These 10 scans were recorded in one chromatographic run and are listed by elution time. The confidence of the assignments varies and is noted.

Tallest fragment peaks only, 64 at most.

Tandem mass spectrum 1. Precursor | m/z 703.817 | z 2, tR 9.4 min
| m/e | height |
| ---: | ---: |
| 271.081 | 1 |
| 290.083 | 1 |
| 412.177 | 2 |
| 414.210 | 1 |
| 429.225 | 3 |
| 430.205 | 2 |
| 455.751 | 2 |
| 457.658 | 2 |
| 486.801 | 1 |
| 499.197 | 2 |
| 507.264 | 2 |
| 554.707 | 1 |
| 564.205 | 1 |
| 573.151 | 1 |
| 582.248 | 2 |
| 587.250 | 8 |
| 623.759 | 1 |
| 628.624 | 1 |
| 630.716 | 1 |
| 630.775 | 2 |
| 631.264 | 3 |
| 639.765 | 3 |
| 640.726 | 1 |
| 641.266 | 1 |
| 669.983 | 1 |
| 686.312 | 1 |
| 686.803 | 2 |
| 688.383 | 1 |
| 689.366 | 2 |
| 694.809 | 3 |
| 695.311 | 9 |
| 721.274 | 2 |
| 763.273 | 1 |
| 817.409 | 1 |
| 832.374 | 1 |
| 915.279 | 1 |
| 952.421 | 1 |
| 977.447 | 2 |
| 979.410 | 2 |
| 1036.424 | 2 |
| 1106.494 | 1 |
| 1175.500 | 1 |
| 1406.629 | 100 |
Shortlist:
- KGDEC(cam)EFLGHSK (prob. 0.99)
Modifications: carbamidomethylation on C5; Theoretical neutral mass: 1405.6296 Da; Order not fixed by the main ion series: G2-D3, F7-L8
Assignments:
mz,ion
412.177,b4-H2O+
587.250,b10++
630.775,b11++
631.264,y11-NH3++
639.765,y11++
688.383,y6+
694.809,parent-H2O++
695.311,parent-NH3++
817.409,y7+
977.447,y8+
979.410,b8+
1036.424,b9+
1106.494,y9+
1406.629,parent+

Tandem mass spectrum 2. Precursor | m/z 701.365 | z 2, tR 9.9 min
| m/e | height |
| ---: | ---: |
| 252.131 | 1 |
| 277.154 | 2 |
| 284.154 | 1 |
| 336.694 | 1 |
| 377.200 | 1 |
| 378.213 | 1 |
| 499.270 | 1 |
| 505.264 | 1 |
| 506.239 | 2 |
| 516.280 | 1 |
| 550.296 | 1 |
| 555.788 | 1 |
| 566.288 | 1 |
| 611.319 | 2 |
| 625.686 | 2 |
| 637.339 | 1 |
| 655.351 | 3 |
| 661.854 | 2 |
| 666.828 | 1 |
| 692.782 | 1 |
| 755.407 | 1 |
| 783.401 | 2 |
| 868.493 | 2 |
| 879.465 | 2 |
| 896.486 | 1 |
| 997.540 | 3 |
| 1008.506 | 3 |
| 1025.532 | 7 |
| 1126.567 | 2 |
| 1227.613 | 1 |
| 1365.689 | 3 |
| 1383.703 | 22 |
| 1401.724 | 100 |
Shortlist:
- QLERQQLETEK (prob. 0.90)
Modifications: none; Theoretical neutral mass: 1400.7260 Da; Order not fixed by the main ion series: L2-E3, R4-Q5, E10-K11
Assignments:
mz,ion
377.200,y3+
506.239,y4+
516.280,y8++
637.339,y10++
655.351,b5+
755.407,a6+
783.401,b6+
868.493,a7+
879.465,b7-NH3+
896.486,b7+
997.540,a8+
1008.506,b8-NH3+
1025.532,b8+
1126.567,b9+
1401.724,parent+

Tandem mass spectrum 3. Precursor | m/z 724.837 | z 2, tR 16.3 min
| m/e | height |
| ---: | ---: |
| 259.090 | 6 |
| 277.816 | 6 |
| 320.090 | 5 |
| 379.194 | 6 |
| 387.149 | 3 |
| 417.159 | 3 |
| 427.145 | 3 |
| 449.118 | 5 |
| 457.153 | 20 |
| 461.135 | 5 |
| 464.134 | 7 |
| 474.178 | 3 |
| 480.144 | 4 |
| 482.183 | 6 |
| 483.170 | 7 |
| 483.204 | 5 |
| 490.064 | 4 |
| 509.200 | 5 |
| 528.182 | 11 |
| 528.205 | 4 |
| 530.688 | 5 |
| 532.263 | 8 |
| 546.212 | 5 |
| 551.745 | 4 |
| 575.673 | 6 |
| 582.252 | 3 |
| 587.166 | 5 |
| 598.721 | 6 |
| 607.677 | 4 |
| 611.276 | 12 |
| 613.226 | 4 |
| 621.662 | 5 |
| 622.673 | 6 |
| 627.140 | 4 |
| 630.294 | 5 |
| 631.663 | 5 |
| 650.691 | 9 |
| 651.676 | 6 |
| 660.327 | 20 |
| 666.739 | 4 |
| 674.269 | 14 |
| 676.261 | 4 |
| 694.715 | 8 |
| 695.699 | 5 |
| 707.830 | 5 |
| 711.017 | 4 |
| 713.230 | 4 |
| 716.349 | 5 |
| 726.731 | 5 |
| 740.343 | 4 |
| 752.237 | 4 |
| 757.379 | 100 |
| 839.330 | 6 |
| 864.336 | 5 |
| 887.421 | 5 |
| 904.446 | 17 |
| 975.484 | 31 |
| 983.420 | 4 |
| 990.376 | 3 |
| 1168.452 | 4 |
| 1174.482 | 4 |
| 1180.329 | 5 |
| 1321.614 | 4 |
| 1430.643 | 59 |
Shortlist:
- QSEEAFPQEQQK (prob. 0.99)
Modifications: none; Theoretical neutral mass: 1447.6579 Da; Order not fixed by the main ion series: Q1-E4, E9-Q10, Q11-K12
Assignments:
mz,ion
259.090,int(EE)
379.194,y6++
417.159,int(SEEA)
457.153,b4-NH3+
474.178,b4+
532.263,y4+
611.276,int(PQEQQ)
660.327,y5+
674.269,b6-H2O+
757.379,y6+
887.421,y7-NH3+
904.446,y7+
975.484,y8+
1174.482,b10+

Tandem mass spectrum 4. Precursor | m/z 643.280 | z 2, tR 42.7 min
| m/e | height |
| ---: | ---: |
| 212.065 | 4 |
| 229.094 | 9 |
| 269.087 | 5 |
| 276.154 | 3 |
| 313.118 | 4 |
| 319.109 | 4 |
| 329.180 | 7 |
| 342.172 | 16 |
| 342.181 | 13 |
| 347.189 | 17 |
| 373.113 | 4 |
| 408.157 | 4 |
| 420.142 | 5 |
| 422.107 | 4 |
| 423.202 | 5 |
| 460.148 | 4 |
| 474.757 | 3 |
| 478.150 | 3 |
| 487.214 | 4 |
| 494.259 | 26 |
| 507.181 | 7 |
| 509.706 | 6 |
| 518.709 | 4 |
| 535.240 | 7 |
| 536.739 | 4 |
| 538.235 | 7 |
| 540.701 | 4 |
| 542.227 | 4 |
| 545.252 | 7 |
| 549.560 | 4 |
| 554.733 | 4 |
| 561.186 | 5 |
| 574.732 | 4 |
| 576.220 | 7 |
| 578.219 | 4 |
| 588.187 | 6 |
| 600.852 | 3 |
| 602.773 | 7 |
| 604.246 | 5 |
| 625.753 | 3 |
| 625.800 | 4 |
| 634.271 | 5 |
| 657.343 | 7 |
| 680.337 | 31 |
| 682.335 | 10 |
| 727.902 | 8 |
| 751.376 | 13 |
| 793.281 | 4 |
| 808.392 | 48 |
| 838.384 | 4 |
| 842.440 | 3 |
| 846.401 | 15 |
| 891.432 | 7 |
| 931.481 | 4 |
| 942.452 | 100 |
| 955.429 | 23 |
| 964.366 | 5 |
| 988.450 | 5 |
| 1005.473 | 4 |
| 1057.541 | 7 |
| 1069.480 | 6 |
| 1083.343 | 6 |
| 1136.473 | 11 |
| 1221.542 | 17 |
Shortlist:
- DTNM(ox)GAWFEAK (prob. 0.99)
Modifications: oxidation on M4; Theoretical neutral mass: 1284.5445 Da; Order not fixed by the main ion series: D1-T2, E9-K11
Assignments:
mz,ion
313.118,b3-H2O+
329.180,y3-H2O+
347.189,y3+
460.148,b4-H2O+
478.150,b4+
494.259,y4+
535.240,y9++
634.271,parent-H2O++
680.337,y5+
751.376,y6+
808.392,y7+
891.432,y8-CH4SO+
955.429,y8+
1005.473,y9-CH4SO+
1069.480,y9+

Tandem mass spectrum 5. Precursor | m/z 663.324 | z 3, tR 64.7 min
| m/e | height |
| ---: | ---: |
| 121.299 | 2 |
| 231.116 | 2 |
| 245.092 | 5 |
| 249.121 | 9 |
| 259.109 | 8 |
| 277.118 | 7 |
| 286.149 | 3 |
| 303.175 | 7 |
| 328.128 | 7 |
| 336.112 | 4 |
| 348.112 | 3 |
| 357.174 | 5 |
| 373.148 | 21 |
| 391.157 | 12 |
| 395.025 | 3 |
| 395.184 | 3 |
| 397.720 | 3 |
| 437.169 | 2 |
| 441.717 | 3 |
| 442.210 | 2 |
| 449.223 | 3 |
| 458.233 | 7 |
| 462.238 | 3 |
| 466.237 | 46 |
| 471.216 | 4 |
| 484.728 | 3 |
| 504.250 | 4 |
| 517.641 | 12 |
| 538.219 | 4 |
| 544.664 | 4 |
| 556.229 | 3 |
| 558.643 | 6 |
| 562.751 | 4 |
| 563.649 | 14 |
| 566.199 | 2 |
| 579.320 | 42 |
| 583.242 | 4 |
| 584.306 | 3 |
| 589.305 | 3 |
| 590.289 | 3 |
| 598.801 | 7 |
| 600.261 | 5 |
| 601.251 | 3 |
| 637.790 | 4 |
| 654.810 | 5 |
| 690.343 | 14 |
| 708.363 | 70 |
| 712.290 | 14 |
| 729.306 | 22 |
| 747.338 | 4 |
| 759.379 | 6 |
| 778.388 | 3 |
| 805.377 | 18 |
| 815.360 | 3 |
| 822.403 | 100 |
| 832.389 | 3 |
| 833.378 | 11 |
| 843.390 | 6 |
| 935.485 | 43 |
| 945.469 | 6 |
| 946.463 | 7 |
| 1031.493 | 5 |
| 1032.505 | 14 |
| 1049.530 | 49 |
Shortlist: unidentified

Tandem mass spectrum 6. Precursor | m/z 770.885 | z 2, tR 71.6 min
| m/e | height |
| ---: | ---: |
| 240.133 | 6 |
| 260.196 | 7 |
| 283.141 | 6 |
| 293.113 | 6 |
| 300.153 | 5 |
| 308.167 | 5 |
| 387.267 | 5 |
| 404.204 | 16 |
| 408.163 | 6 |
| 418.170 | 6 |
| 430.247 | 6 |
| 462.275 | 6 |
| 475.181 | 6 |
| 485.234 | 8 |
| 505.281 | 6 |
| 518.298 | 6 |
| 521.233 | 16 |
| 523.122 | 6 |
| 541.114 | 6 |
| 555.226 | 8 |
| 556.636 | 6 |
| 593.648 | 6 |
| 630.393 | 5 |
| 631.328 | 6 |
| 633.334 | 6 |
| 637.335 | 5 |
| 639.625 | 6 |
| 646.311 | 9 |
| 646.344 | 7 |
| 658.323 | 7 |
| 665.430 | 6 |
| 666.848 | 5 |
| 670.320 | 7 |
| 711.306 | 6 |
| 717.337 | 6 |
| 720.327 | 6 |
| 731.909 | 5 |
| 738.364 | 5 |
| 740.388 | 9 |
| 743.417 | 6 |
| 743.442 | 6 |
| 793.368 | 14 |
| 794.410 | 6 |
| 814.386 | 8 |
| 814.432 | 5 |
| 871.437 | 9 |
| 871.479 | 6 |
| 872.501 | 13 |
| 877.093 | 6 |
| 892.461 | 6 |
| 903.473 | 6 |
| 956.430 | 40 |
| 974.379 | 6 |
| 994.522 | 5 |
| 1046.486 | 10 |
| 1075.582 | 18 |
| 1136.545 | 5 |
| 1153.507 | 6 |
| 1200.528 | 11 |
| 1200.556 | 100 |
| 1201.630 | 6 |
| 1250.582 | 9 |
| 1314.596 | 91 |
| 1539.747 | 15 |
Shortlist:
- ILNPFYM(ox)EIAADK (prob. 0.90)
Modifications: oxidation on M7; Theoretical neutral mass: 1539.7643 Da; Order not fixed by the main ion series: P4-F5, E8-I9, A10-K13
Assignments:
mz,ion
404.204,y4+
555.226,int(PFYM(ox))
646.344,y6+
793.368,y7+
956.430,y8+
1200.556,y10+
1314.596,y11+

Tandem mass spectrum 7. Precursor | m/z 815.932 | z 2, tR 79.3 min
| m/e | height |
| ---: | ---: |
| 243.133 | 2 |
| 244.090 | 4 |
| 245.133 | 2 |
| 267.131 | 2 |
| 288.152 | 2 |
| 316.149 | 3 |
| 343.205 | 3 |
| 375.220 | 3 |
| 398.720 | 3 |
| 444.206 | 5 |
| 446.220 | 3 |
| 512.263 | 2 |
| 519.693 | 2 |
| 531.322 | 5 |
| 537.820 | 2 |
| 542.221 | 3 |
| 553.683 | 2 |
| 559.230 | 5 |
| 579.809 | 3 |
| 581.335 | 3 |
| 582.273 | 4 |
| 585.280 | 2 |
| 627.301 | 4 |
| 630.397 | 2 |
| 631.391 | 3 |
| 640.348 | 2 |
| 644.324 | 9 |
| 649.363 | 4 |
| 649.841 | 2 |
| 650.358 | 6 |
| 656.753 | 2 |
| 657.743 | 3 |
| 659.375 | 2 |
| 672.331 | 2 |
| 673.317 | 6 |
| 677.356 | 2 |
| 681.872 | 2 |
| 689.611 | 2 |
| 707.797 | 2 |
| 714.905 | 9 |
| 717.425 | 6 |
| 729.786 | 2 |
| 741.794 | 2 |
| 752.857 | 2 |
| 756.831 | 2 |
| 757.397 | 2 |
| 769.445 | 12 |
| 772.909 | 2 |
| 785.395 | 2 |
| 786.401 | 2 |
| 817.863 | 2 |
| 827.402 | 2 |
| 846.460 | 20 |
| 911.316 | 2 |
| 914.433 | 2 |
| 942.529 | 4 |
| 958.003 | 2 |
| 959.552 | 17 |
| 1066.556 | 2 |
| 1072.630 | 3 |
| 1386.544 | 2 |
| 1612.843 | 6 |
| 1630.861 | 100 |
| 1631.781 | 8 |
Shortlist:
- SDIQDLLESVRLDK (prob. 0.99)
Modifications: none; Theoretical neutral mass: 1629.8574 Da; Order not fixed by the main ion series: S1-D2, L12-K14
Assignments:
mz,ion
288.152,a3+
316.149,b3+
343.205,int(SVR)
375.220,y3+
444.206,b4+
531.322,y4+
559.230,b5+
630.397,y5+
644.324,a6+
649.363,y11-H2O++
649.841,y11-NH3++
672.331,b6+
714.905,y12++
717.425,y6+
785.395,b7+
786.401,b7+ isotope
846.460,y7+
914.433,b8+
942.529,y8-NH3+
959.552,y8+
1072.630,y9+
1630.861,parent+

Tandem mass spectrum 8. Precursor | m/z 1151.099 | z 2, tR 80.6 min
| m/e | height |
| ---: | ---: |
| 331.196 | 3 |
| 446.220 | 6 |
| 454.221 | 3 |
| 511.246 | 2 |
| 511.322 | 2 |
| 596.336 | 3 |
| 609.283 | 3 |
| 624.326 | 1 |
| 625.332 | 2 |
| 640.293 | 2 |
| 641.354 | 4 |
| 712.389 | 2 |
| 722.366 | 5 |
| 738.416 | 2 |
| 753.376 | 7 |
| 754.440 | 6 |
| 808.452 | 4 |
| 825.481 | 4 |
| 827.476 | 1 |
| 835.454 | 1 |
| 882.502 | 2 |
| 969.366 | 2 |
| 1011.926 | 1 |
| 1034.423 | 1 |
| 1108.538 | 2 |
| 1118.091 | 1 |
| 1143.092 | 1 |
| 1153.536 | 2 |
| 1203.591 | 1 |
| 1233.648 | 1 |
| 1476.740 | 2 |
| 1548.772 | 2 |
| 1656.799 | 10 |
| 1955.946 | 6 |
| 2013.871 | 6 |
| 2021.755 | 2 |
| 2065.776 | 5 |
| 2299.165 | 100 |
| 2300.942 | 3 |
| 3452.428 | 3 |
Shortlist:
- GNISGVLIAGGENGNIILYDPSK (prob. 0.90)
Modifications: none; Theoretical neutral mass: 2300.2012 Da; Order not fixed by the main ion series: G1-L7, G11-E12, N13-I16, P21-K23
Assignments:
mz,ion
331.196,y3+
446.220,y4+
511.246,b6-NH3+
609.283,y5+
624.326,b7-NH3+
641.354,b7+
722.366,y6+
754.440,b8+
808.452,b9-NH3+
825.481,b9+
835.454,y7+
882.502,b10+
1233.648,y11+
1476.740,y14+

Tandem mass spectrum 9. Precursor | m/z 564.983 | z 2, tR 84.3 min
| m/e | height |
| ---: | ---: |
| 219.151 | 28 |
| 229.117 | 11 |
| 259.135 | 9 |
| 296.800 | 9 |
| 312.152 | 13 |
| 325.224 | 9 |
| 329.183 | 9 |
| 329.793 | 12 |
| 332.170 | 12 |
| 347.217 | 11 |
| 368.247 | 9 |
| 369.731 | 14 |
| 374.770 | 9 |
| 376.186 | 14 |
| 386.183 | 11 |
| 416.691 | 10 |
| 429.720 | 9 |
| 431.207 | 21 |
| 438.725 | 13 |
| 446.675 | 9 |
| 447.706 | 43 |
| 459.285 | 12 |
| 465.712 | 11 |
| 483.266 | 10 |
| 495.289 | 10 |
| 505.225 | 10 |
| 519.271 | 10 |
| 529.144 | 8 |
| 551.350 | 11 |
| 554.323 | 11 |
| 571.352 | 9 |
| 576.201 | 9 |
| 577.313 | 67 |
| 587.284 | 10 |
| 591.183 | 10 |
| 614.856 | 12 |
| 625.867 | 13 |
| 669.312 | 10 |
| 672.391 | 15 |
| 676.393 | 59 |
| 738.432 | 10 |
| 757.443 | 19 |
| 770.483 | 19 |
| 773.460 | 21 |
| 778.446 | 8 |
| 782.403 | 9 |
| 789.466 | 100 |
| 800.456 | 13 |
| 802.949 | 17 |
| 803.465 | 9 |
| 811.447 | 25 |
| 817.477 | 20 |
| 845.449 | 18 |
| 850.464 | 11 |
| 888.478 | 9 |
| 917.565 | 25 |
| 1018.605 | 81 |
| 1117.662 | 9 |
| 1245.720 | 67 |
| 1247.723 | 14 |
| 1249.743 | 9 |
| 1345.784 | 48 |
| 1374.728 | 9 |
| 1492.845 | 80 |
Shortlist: no reliable match

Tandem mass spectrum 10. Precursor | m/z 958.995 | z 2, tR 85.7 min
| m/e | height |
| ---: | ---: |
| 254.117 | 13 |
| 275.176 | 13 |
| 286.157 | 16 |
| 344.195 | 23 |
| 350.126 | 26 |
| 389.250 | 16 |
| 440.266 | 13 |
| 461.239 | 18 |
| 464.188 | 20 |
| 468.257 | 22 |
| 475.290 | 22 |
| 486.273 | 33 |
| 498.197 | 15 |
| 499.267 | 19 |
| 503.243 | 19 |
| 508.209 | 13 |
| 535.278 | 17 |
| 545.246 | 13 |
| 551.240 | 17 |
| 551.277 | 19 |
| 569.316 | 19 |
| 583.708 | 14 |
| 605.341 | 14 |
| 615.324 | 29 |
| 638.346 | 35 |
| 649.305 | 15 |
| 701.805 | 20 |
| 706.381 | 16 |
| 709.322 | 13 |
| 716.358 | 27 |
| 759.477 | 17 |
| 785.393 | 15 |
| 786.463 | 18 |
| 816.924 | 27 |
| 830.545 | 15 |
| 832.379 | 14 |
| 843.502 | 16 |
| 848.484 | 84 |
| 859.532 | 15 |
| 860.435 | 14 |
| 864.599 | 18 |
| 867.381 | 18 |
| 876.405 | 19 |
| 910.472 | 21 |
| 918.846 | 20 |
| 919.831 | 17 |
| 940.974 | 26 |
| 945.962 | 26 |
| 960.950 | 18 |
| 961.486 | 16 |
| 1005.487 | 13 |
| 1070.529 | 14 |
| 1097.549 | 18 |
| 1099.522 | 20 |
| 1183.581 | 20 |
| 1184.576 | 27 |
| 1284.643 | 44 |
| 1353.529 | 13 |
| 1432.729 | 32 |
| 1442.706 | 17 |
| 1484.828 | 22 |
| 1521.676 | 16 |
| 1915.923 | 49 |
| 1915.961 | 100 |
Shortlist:
- VWSLFTSTM(ox)PLYSIQK (prob. 0.99)
Modifications: oxidation on M9; Theoretical neutral mass: 1915.9754 Da; Order not fixed by the main ion series: V1-W2, S3-L4, S7-M9, P10-L11, S13-I14, Q15-K16
Assignments:
mz,ion
275.176,y2+
286.157,b2+
461.239,int(PLYS)
468.257,b4-H2O+
475.290,y4+
486.273,b4+
615.324,b5-H2O+
638.346,y5+
716.358,y12++
848.484,y7+
1183.581,y10+
1184.576,y10+ isotope
1284.643,y11+
1442.706,b12+

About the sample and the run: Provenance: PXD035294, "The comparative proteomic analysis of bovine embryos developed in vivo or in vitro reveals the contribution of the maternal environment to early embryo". The biological source of the sample is Bos taurus. The study compares the proteome of bovine embryos developed in vivo (recovered from superovulated, inseminated donors) with embryos produced in vitro, to assess the maternal contribution to early development. Pools of 4 grade-1 embryos at five stages (4-6 cell, 8-12 cell, morula, compact morula, blastocyst) were analysed by label-free quantitative nanoLC-MS/MS, with 3-4 pools per origin and stage. Sample details: material: pool of 4 embryos; time: 4-6 cell stage. Peptides were generated by digestion with trypsin. Instrument of acquisition: timsTOF.